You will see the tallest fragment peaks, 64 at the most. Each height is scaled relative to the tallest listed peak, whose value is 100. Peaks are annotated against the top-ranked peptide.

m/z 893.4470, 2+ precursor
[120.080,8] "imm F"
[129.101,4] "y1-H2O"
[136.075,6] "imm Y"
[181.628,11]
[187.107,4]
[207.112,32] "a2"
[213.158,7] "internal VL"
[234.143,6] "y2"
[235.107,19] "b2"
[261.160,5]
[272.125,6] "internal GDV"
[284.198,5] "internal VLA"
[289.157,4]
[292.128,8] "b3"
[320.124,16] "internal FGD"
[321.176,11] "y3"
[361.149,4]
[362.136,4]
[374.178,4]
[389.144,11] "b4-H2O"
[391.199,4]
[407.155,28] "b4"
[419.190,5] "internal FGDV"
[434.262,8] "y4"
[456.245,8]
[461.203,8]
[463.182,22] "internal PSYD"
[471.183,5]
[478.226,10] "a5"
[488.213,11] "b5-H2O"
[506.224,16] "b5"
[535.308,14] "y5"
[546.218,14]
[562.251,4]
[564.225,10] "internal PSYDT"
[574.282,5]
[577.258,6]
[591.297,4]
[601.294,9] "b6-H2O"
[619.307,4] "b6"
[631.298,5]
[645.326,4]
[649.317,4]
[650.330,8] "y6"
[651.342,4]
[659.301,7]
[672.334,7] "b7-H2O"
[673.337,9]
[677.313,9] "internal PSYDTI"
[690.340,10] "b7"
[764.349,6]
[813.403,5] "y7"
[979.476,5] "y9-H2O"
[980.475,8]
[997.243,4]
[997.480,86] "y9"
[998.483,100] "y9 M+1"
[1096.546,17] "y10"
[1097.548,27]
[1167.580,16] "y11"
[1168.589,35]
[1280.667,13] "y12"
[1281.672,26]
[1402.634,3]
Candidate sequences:
1. SFGDVLAVPSYDTISSK [confident]
Formula: C80H124N18O28 | Precursor error: -2.1 ppm | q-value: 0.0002 | Residues whose order the peaks leave open: S1-F2, P9-S10, S16-K17

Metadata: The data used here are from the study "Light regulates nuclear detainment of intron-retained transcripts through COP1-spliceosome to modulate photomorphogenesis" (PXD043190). Material from Arabidopsis thaliana was analysed. Sample details: genotype: DCS2 overexpression (YFP tag); treatment: immunoprecipitation bait DCS2 (YFP tag). Proteins were subjected to digestion with trypsin. Instrument used: Orbitrap Fusion. Fragmentation used: HCD.